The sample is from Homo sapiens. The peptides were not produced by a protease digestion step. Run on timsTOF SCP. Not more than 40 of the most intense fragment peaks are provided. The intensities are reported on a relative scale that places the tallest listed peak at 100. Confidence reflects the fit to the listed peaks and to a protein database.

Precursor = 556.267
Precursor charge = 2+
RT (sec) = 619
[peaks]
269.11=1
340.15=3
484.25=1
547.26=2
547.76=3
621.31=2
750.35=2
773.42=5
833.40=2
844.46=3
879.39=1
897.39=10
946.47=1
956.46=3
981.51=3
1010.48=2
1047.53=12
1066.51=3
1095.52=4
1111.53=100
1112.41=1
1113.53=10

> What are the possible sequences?
TIM(ox)EHTLNH (confident, 99%)

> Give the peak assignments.
484.25 → y4
547.26 → precursor-H2O++
547.76 → precursor-NH3++
621.31 → y5
750.35 → y6
833.40 → y7-CH4SO
879.39 → y7-H2O
897.39 → y7
946.47 → y8-CH4SO
956.46 → b8
1010.48 → y8
1111.53 → precursor

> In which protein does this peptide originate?
Carboxypeptidase A1 (CPA1, P15085), residues 409 to 417; the same sequence is also encoded elsewhere (other genes: 1).

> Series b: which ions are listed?
b8.